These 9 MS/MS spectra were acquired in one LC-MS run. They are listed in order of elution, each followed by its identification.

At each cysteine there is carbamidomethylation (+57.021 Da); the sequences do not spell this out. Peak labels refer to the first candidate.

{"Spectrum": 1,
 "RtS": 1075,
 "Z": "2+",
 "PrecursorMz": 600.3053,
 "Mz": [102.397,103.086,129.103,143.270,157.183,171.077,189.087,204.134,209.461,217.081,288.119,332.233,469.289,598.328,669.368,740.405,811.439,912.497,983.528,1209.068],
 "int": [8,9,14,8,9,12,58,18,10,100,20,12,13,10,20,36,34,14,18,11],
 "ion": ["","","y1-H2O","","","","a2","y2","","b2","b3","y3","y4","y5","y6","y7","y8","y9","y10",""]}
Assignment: SEATAAAEHKGK 0.99
Theoretical neutral mass: 1198.5942 Da
Intensity explained: 85%
Protein: Phosphoenolpyruvate carboxykinase, cytosolic [GTP] (PCK1, P35558)
Protein's organism: Homo sapiens

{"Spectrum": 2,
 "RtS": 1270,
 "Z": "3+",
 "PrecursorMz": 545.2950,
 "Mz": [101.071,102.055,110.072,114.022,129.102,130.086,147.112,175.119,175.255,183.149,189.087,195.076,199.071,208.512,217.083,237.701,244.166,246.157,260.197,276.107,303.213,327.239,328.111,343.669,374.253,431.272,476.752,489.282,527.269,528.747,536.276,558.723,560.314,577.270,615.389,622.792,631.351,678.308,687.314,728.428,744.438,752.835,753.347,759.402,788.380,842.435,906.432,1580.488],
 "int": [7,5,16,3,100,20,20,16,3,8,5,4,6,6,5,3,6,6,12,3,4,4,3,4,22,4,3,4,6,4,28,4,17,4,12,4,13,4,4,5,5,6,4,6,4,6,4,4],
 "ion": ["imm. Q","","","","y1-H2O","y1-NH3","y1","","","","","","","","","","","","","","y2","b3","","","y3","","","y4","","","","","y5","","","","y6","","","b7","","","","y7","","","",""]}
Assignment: KVVATTQM[Oxidation]QAADARK 0.99
Theoretical neutral mass: 1632.8617 Da
Intensity explained: 50%
Protein: Aminopeptidase N (ANPEP, P15144)
Protein's organism: Homo sapiens

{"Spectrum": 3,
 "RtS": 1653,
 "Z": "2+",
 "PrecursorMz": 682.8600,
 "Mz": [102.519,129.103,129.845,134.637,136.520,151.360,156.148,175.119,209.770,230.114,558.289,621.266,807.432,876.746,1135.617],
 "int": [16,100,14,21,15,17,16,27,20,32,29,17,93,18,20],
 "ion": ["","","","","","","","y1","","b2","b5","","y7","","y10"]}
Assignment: TQAKEPGTYTLR 0.90
Theoretical neutral mass: 1363.7096 Da
Intensity explained: 44%
Protein: Trafficking protein particle complex subunit 10 (TRAPPC10, P48553)
Protein's organism: Homo sapiens

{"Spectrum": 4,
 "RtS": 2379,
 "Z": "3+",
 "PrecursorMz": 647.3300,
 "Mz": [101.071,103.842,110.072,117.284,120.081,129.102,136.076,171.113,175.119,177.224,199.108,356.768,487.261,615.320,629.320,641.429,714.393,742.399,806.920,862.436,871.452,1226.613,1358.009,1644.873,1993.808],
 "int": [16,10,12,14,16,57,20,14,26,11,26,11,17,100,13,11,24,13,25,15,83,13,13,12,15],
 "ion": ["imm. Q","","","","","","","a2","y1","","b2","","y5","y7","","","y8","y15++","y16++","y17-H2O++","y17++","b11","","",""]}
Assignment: TPEEAQRVDSLVGAGPASR 0.90
Theoretical neutral mass: 1938.9759 Da
Intensity explained: 63%
Protein: Endosialin (CD248, Q9HCU0)
Protein's organism: Homo sapiens

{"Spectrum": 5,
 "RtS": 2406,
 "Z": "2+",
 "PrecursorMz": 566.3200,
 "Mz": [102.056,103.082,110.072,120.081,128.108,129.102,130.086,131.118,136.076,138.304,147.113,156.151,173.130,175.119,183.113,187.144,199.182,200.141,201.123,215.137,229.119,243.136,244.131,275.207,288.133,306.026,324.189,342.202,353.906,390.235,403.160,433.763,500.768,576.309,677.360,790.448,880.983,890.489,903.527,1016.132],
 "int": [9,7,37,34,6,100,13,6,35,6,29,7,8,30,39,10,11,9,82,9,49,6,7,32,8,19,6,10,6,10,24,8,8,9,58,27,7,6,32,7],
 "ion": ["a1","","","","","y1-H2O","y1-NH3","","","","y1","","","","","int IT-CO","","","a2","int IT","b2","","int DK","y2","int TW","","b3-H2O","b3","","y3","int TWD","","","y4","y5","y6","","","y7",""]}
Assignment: EVLITWDKK 0.90
Theoretical neutral mass: 1130.6336 Da
Intensity explained: 63%
Protein: TBC1 domain family member 4 (TBC1D4, O60343)
Protein's organism: Homo sapiens

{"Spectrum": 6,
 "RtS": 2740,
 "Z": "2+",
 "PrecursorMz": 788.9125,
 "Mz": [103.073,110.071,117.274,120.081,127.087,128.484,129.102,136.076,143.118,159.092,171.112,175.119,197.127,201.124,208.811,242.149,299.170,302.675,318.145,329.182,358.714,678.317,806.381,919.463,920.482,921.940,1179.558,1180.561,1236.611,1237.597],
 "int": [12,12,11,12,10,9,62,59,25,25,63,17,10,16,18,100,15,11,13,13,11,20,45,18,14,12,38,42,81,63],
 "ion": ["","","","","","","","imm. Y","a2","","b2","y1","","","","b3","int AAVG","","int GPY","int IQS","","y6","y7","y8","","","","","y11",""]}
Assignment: VAAVGPYIQSSTMPR 0.99
Theoretical neutral mass: 1575.8079 Da
Intensity explained: 55%
Protein: Apoptosis-stimulating of p53 protein 2 (TP53BP2, Q13625)
Protein's organism: Homo sapiens

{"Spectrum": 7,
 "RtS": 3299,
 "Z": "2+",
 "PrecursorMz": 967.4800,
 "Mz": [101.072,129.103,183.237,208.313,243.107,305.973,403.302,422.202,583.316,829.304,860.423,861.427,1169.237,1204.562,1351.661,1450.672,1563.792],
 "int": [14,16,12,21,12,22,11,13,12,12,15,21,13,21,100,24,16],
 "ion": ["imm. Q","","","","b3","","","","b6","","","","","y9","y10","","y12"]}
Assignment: GGQQLVFNFYSFKENR 0.90
Theoretical neutral mass: 1932.9482 Da
Intensity explained: 49%
Protein: Ankyrin-3 (ANK3, Q12955)
Protein's organism: Homo sapiens

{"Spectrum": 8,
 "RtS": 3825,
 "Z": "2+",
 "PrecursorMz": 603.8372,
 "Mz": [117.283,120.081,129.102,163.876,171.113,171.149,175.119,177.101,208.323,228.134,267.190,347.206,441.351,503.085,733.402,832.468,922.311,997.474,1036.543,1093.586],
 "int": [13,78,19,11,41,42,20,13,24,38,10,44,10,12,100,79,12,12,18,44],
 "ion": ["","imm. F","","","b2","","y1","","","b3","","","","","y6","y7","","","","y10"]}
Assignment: LGGFVMNILSR 0.99
Theoretical neutral mass: 1205.6591 Da
Intensity explained: 63%
Protein: Symplekin (SYMPK, Q92797)
Protein's organism: Homo sapiens

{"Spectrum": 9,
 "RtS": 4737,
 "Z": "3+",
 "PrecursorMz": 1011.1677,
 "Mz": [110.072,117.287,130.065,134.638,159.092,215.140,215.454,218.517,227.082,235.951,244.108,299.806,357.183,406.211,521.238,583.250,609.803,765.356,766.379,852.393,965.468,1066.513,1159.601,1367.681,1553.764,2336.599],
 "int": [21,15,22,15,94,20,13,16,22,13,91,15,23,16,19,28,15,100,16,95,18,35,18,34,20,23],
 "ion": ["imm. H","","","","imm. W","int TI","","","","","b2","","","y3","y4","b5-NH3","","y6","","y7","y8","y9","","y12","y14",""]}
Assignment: WGLQDIDTIIDHASVGIMTLSPFDQMK 0.90
Theoretical neutral mass: 3030.4831 Da
Intensity explained: 72%
Protein: Rab3 GTPase-activating protein non-catalytic subunit (RAB3GAP2, Q9H2M9)
Protein's organism: Homo sapiens

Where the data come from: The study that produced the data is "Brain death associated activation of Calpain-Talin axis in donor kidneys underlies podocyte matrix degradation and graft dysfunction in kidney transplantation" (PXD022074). Sample origin: Homo sapiens. The sample: run type: fraction series; material: kidney cortex biopsy, pooled; fraction: gel slice 06. Digestion of the proteins employed trypsin. Instrument: Q Exactive HF.